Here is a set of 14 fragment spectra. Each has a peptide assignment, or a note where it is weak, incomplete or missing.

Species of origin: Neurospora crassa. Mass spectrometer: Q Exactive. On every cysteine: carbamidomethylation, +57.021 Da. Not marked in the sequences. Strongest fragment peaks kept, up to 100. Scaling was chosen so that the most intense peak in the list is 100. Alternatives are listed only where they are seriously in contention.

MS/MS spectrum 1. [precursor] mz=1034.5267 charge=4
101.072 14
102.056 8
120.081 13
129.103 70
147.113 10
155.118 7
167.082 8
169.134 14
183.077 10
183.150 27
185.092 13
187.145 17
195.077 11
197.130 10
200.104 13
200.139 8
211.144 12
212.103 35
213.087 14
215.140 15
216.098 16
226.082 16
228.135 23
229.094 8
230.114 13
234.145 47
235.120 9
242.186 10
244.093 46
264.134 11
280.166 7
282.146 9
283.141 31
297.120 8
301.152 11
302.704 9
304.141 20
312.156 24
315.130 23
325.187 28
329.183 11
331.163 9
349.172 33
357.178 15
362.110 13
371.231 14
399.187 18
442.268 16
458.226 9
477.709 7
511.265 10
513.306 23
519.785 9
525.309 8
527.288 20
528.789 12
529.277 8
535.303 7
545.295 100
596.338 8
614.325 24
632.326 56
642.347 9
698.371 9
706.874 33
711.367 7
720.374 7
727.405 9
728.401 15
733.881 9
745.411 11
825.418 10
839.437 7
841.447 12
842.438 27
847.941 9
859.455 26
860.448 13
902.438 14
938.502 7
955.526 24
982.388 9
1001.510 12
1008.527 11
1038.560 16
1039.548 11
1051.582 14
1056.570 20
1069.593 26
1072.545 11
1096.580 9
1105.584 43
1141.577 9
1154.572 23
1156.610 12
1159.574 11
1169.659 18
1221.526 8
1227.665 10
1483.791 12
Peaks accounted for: -
Sequence: unidentified
Observed mass: 4134.078 Da

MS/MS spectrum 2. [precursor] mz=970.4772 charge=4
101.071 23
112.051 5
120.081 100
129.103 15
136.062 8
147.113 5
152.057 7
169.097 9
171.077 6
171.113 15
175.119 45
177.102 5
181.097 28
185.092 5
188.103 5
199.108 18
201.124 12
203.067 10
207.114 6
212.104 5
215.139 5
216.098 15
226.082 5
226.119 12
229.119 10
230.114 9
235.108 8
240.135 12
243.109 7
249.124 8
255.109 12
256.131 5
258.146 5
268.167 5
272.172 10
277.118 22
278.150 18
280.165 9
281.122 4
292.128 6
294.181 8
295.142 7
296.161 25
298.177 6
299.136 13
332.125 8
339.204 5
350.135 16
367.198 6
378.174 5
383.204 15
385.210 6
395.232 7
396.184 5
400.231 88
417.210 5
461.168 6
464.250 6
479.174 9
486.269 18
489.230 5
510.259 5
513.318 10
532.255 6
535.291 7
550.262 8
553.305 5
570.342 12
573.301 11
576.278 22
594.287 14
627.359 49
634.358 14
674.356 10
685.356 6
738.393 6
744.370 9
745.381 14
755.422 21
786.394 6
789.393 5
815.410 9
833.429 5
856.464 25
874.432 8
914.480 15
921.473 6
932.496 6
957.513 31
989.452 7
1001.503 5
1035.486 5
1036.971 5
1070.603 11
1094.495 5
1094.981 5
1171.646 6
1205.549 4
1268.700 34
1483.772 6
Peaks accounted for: -
Sequence: not identified
Observed mass: 3877.880 Da

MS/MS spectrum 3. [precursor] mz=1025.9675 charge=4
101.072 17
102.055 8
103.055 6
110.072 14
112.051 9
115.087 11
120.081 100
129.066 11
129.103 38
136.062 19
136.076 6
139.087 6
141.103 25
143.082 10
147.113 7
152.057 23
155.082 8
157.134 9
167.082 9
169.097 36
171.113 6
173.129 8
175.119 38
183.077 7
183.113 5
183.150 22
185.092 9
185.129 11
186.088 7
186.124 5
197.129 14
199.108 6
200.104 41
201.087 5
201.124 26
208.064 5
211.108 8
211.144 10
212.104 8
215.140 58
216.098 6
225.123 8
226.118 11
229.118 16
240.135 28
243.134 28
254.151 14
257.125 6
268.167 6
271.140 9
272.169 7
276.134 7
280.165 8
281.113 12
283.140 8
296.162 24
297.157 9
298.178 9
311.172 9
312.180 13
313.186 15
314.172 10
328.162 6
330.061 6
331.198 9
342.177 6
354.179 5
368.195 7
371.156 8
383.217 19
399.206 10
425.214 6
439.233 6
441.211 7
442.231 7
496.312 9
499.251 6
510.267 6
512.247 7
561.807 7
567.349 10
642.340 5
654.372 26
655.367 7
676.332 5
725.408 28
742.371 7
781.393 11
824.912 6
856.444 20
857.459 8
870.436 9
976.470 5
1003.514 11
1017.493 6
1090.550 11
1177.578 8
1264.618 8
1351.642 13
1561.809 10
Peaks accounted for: -
Sequence: none found
Observed mass: 4099.841 Da

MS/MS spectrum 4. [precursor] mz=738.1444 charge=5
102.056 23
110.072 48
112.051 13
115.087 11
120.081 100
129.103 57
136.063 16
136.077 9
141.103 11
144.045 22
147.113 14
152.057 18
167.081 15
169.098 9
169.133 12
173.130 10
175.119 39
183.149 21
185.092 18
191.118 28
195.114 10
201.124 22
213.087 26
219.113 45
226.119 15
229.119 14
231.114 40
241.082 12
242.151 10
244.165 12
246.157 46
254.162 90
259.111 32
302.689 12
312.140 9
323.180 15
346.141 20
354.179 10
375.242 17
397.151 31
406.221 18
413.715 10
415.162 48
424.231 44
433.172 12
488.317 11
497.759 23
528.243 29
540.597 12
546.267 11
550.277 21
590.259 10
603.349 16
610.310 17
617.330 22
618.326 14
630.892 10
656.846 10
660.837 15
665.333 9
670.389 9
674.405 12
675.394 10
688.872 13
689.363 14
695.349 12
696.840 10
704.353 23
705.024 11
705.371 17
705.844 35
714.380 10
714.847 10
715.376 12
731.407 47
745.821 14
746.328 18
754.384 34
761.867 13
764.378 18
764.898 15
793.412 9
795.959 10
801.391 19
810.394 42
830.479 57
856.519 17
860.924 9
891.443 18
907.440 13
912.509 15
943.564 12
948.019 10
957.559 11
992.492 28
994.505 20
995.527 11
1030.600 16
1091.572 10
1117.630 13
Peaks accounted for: -
Sequence: none found
Observed mass: 3685.686 Da

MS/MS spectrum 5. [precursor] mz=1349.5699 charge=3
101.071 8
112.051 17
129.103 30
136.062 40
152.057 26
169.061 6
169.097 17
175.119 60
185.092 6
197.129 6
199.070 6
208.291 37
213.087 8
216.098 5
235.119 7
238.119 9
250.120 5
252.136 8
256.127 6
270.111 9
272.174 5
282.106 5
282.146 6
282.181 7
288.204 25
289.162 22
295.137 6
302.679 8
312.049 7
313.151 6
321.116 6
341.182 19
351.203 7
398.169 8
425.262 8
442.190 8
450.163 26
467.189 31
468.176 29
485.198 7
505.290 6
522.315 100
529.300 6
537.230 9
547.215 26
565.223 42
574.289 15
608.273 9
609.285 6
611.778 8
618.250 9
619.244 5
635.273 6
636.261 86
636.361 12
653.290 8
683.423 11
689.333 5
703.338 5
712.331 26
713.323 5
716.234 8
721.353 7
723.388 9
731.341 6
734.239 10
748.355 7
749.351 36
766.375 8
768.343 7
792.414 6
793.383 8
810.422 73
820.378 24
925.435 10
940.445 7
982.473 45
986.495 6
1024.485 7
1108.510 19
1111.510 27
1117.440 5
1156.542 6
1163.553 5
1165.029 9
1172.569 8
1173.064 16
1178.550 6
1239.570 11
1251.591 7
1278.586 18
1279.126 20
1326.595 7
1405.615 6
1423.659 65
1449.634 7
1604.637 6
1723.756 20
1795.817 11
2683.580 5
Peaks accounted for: -
Sequence: unidentified
Observed mass: 4045.688 Da

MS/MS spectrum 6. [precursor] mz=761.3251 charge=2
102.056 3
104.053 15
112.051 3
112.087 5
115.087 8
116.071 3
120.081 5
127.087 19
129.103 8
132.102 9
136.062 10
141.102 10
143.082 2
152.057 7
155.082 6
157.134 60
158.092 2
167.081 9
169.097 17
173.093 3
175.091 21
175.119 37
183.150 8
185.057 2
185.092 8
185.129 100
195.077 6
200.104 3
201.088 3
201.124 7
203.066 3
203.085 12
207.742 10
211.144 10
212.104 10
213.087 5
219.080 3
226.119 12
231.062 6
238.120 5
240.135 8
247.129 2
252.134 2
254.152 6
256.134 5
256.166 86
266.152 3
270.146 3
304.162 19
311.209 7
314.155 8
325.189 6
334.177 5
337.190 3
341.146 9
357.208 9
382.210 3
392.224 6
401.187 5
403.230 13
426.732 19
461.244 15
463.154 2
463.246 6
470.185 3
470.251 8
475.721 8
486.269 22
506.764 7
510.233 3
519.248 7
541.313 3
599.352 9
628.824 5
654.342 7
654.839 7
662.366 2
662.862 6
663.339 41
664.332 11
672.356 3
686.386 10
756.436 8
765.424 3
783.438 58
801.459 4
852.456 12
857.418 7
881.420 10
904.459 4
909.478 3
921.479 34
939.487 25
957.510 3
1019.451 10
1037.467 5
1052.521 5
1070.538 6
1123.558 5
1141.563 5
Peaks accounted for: y1 175.119 | y2 304.162 | y3 403.230 | y7 881.420 | b2 185.129 | b3 256.166 | y1-NH3 158.092 | y4-H3PO4 486.269 | y5-H3PO4 599.352 | y6-H3PO4 686.386 | y7-H3PO4 783.438 | y7-H3PO4^2+ 392.224 | y8-H3PO4^2+ 475.721 | y9-H3PO4 1037.467 | a2 157.134 | internal PS-H2O 167.081 | internal AM-CO 175.091 | internal PS 185.092 | internal SL 201.124 | internal AM 203.085 | internal MS 219.080 | imm. E 102.056 | imm. M 104.053 | imm. R-NH3 112.087
Sequence: ALAMSS[Phospho]PSLT[Phospho]VER, 0.85 / ALAMS[Phospho]SPSLT[Phospho]VER, 0.10
Error: +0.6 ppm | Matched intensity: 48% | Observed mass: 1520.636 Da | Order not fixed by the main ion series: A1-L2, M4-S6, P7-T10

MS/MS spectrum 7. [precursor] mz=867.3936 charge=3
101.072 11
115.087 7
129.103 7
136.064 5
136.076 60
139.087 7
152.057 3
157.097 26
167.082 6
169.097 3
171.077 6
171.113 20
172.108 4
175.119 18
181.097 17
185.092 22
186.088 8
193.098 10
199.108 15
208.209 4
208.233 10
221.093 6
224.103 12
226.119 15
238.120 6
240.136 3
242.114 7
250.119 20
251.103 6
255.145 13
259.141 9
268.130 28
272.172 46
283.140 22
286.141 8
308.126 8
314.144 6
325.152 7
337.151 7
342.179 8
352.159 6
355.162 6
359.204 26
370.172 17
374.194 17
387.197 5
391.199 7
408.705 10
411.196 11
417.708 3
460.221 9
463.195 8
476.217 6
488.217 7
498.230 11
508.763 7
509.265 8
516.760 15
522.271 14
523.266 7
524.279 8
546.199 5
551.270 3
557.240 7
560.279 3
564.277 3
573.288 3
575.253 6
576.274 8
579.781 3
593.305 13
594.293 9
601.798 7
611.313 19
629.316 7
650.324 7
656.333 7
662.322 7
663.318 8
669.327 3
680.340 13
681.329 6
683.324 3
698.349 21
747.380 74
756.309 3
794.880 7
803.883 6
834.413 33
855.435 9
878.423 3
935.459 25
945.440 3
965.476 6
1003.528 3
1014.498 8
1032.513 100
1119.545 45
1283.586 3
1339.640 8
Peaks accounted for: y1 175.119 | y2 272.172 | y3 359.204 | y4 522.271 | y5 650.324 | y6 747.380 | y6^2+ 374.194 | y7 834.413 | y7^2+ 417.708 | y8 935.459 | y9 1032.513 | y9^2+ 516.760 | y10 1119.545 | y10^2+ 560.279 | y12 1339.640 | b2 185.092 | b3 242.114 | b4 370.172 | b5 498.230 | b6 611.313 | b7 698.349 | y2-NH3 255.145 | y3-NH3 342.179 | y7-H2O^2+ 408.705 | y9-H2O 1014.498 | y10-H2O^2+ 551.270 | y15-H3PO4^2+ 803.883 | b2-H2O 167.082 | b3-H2O 224.103 | b4-H2O 352.159 | b6-H2O 593.305 | b6-NH3 594.293 | b7-H2O 680.340 | b10-H3PO4 965.476 | a2 157.097 | internal PT-CO 171.113 | internal PT-H2O 181.097 | internal GQ 186.088 | internal GY-CO 193.098 | internal PT 199.108 | internal GY 221.093 | internal PQ 226.119 | internal YS 251.103 | internal SPT-H2O 268.130 | internal PGQ 283.140 | internal SPT 286.141 | internal GYS 308.126 | internal GQQ 314.144 | internal PGQQ 411.196 | internal SPQY 476.217 | internal PGQQL 524.279 | imm. Q 101.072 | imm. Y 136.076 | y4 iso1 523.266
Sequence: SPGQQLSPTS[Phospho]PTGYSPTSPQYSPR, 0.85 / SPGQQLSPTSPT[Phospho]GYSPTSPQYSPR, 0.10
Error: -0.1 ppm | Matched intensity: 77% | Observed mass: 2599.159 Da | Order not fixed by the main ion series: S1-P2, P8-T12, G13-Y14

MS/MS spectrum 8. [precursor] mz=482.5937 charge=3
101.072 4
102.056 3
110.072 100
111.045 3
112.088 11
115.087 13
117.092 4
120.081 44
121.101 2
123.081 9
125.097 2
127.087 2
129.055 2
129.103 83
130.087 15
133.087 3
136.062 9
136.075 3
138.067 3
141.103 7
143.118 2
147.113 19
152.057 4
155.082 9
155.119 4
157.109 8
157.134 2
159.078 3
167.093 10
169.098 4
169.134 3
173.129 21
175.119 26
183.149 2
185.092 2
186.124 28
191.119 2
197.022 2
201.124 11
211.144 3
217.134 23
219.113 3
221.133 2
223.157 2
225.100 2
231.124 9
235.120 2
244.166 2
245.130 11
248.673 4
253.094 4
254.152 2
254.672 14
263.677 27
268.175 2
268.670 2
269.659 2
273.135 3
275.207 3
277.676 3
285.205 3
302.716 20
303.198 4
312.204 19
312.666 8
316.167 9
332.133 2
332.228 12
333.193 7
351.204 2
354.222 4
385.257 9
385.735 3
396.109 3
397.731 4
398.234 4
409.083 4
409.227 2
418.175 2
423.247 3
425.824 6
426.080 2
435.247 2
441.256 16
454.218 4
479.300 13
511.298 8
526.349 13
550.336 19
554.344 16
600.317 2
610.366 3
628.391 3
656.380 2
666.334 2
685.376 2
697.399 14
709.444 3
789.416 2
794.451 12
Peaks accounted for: y1 147.113 | y2 275.207 | y3 332.228 | y4 479.300 | y5 550.336 | y6 697.399 | y7 794.451 | y7^2+ 397.731 | b2 285.205 | y1-H2O 129.103 | y1-NH3 130.087 | b2-NH3 268.175 | b3-H3PO4 354.222 | b4-H3PO4 441.256 | b4-H3PO4^2+ 221.133 | b5-H3PO4 554.344 | b5-H3PO4^2+ 277.676 | b8-H3PO4^2+ 435.247 | internal PFA 316.167 | internal FGK 333.193 | imm. R-NH3 112.088 | imm. F 120.081 | y7^2+ iso1 398.234
Sequence: RKS[Phospho]SLPFAFGKK, 0.55 / RKSS[Phospho]LPFAFGKK, 0.45
Observed mass: 1444.759 Da

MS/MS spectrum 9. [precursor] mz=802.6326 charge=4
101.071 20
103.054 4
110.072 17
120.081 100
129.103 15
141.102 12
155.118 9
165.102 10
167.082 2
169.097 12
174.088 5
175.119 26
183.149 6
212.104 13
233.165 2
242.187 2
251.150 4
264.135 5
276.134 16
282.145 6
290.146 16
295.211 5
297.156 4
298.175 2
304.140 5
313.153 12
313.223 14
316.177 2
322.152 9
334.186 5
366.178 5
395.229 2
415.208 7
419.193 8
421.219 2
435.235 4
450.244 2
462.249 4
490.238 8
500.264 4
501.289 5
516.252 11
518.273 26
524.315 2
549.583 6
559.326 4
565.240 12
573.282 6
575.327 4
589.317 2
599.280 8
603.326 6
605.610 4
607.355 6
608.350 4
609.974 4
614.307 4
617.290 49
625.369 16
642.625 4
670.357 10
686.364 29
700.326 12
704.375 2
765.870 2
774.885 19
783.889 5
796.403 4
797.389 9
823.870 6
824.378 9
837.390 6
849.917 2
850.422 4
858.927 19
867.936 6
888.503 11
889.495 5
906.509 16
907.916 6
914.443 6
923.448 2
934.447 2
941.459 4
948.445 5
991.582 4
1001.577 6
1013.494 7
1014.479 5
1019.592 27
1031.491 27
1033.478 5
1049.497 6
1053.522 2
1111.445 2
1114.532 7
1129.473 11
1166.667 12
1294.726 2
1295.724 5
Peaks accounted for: -
Sequence: unknown
Observed mass: 3206.501 Da

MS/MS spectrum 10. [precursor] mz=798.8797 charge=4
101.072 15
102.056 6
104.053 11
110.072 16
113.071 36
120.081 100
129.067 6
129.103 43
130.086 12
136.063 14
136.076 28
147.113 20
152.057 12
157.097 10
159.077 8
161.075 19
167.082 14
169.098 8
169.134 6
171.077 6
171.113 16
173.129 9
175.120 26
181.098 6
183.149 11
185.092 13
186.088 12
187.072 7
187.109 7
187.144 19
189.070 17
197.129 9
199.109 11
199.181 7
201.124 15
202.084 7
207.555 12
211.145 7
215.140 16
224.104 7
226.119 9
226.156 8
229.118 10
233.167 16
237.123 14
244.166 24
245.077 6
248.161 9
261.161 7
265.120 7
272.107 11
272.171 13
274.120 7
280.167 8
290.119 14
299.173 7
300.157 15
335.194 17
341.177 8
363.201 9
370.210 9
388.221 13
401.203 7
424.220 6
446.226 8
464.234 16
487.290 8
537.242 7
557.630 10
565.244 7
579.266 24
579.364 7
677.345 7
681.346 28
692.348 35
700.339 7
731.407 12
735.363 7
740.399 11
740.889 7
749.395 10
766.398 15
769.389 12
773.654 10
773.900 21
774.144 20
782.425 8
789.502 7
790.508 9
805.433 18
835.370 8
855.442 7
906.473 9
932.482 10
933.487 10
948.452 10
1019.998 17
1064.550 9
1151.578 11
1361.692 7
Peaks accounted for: -
Sequence: no peptide assigned
Observed mass: 3191.490 Da

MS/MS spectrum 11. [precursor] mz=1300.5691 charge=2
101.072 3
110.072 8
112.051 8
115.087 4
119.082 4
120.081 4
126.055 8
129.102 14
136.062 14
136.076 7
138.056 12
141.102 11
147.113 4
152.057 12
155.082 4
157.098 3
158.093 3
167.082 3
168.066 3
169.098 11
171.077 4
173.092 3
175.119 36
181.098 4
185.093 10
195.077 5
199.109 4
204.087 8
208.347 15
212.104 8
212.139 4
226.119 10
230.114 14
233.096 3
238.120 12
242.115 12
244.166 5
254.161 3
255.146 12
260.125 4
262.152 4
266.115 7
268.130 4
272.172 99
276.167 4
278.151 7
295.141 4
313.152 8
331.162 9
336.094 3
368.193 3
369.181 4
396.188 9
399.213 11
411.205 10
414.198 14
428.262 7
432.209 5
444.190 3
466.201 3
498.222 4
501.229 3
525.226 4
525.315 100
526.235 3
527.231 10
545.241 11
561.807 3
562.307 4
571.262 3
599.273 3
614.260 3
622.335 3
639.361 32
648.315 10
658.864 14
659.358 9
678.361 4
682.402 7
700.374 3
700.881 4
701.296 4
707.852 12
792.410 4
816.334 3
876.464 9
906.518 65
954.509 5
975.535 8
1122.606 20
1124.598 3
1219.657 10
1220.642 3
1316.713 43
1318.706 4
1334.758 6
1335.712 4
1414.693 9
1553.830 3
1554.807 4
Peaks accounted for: y1 175.119 | y2 272.172 | y4 428.262 | y5 525.315 | y6 639.361 | y9 906.518 | y13 1414.693 | y13^2+ 707.852 | b3 260.125 | b4 331.162 | b5 432.209 | y1-NH3 158.093 | y2-H2O 254.161 | y2-NH3 255.146 | y6-NH3 622.335 | y10-H3PO4 975.535 | y11-H3PO4 1122.606 | y12-H3PO4 1219.657 | y13-H3PO4 1316.713 | y13-H3PO4^2+ 658.864 | b2-H2O 171.077 | b3-H2O 242.115 | b4-H2O 313.152 | b5-H2O 414.198 | b6-H2O 545.241 | internal GV-CO 129.102 | internal PG 155.082 | internal GV 157.098 | internal AT 173.092 | internal NP 212.104 | internal SAA 230.114 | internal TM 233.096 | internal PGT[Phospho] 336.094 | internal NPGV 368.193 | imm. F 120.081 | y13-H3PO4^2+ iso1 659.358 | y12-H3PO4 iso1 1220.642
Sequence: TSAATMSSNPGT[Phospho]PPFS[Phospho]PGLNPGVPR, 0.60 / TSAATMSS[Phospho]NPGTPPFS[Phospho]PGLNPGVPR, 0.20 / TSAATMS[Phospho]SNPGTPPFS[Phospho]PGLNPGVPR, 0.15
Observed mass: 2599.124 Da

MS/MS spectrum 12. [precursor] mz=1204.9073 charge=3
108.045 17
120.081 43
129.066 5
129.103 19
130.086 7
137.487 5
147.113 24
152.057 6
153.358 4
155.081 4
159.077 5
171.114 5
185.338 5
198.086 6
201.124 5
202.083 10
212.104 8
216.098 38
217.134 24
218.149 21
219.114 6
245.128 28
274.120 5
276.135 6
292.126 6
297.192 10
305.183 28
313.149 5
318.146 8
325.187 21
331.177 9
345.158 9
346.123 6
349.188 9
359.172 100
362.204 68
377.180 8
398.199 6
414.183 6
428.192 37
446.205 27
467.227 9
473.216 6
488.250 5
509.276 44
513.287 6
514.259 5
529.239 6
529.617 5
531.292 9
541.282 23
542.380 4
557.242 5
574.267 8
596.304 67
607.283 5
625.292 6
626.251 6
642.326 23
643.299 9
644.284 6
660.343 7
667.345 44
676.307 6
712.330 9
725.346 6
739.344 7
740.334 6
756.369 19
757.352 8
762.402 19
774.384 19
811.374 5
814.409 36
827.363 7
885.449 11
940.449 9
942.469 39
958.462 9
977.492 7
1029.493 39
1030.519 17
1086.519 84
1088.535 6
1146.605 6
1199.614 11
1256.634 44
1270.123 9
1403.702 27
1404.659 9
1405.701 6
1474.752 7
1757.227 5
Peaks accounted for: -
Sequence: unknown
Observed mass: 3611.700 Da

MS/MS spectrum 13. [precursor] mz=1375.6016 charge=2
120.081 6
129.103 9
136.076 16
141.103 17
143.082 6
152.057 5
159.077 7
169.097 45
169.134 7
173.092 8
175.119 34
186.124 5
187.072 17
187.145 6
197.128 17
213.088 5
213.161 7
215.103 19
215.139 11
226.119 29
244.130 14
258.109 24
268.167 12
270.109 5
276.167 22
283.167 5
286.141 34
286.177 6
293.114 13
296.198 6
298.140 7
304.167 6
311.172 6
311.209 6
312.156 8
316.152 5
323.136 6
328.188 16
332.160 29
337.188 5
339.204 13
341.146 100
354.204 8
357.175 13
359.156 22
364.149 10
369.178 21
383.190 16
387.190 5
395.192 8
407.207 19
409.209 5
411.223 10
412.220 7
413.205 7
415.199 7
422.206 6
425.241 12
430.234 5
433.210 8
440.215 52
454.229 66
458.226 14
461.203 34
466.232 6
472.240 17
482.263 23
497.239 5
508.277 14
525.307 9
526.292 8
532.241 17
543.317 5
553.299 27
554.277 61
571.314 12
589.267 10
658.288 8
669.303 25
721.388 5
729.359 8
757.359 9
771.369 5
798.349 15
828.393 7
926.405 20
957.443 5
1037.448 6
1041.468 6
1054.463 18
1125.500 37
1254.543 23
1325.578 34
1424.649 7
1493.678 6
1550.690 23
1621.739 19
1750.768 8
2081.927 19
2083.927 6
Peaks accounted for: y1 175.119 | y2 276.167 | y3 407.207 | y4 554.277 | y5 669.303 | y6 798.349 | y7 926.405 | y8 1054.463 | y9 1125.500 | y10 1254.543 | y11 1325.578 | y12 1424.649 | b2 215.103 | b3 286.141 | b4 357.175 | b5 458.226 | b6 571.314 | b20 2081.927 | y13-H3PO4 1493.678 | y14-H3PO4 1550.690 | y15-H3PO4 1621.739 | y16-H3PO4 1750.768 | y19-H3PO4^2+ 1041.468 | b5-H2O 440.215 | b6-H2O 553.299 | b8-H2O 721.388 | a5 430.234 | a6 543.317 | internal AAT-H2O 226.119 | internal AAT 244.130 | internal DAA 258.109 | internal ATL-H2O 268.167 | internal ATL 286.177 | internal PAY 332.160 | internal DAAT 359.156 | internal AYE 364.149 | internal PAYE 461.203 | internal PAYEA 532.241 | internal PAYEAG 589.267 | imm. F 120.081 | imm. Y 136.076
Sequence: VDAATLPAYEAGS[Phospho]VAEAQQEDFMTR, 0.99
Error: -2.0 ppm | Matched intensity: 54% | Observed mass: 2749.189 Da | Order not fixed by the main ion series: V1-D2, P7-S13

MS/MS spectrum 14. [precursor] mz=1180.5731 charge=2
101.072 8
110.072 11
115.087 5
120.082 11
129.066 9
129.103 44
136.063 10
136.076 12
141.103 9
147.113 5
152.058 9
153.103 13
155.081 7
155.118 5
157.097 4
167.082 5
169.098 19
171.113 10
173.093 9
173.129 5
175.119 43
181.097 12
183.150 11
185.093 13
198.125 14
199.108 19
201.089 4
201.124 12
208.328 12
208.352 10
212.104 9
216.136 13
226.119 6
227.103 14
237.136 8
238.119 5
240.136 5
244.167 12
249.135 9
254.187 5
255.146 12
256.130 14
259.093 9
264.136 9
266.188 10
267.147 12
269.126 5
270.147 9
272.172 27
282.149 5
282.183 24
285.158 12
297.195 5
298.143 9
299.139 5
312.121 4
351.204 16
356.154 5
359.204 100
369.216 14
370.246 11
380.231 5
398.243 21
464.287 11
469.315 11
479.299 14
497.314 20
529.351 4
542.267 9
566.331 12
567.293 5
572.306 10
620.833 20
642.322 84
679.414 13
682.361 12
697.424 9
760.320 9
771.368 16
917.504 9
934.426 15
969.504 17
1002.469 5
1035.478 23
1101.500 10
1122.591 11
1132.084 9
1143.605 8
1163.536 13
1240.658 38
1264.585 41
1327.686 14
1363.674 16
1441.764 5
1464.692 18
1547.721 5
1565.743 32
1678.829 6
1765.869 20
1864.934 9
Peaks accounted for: y1 175.119 | y2 272.172 | y3 359.204 | y6 642.322 | y7 771.368 | y8 934.426 | y9 1035.478 | y10 1163.536 | y11 1264.585 | y13 1464.692 | y14 1565.743 | y15 1678.829 | y16 1765.869 | y17 1864.934 | b2 216.136 | y2-NH3 255.146 | y14-H2O 1547.721 | b2-H2O 198.125 | b2-NH3 199.108 | b3-H3PO4 285.158 | b4-H3PO4 398.243 | b5-H3PO4 497.314 | b7-H3PO4 697.424 | internal PA-CO 141.103 | internal SP-CO 157.097 | internal SP-H2O 167.082 | internal PA 169.098 | internal SI-CO 173.129 | internal SP 185.093 | internal SI 201.124 | internal EP 227.103 | internal EPA 298.143 | imm. Q 101.072 | imm. Y 136.076
Sequence: KSS[Phospho]IVSITTVTQTYEPADSPR, 0.80 / KS[Phospho]SIVSITTVTQTYEPADSPR, 0.15
Observed mass: 2359.132 Da